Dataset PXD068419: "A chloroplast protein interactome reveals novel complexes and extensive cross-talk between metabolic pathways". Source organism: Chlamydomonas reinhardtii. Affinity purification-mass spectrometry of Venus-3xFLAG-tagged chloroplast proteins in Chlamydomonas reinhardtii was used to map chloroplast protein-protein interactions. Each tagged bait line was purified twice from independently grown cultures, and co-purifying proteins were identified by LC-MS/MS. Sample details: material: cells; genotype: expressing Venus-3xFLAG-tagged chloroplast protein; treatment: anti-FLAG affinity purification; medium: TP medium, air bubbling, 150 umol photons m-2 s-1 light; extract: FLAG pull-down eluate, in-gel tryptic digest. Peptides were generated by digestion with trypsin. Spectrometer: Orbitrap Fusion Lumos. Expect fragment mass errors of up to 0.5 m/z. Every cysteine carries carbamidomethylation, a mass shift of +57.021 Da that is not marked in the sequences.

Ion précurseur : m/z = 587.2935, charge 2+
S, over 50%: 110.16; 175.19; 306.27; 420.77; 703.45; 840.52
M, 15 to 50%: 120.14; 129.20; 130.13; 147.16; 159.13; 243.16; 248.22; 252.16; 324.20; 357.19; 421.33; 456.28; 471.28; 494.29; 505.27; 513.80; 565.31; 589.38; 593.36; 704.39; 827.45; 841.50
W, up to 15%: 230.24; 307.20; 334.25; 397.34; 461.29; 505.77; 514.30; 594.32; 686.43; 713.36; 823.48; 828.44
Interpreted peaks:
147.16: y1
248.22: y2
461.29: y4
589.38: y5
703.45: y6
840.52: y7
420.77: y7^2
513.80: y8^2
334.25: b2
471.28: b3
713.36: b5
357.19: b5^2
827.45: b6
129.20: y1-H2O
230.24: y2-H2O
686.43: y6-NH3
823.48: y7-NH3
306.27: a2
110.16: Imm-H
159.13: Imm-W
704.39: y6+i
828.44: b6+i
841.50: y7+i
ID: FWHNQNVTK
Match confidence: 0.99
Next best: nothing close
Mods: none | Chemical formula: C54H76N16O14 | Monoisotopic mass: 1172.5727 Da | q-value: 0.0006 | Neutral mass: 1172.572 Da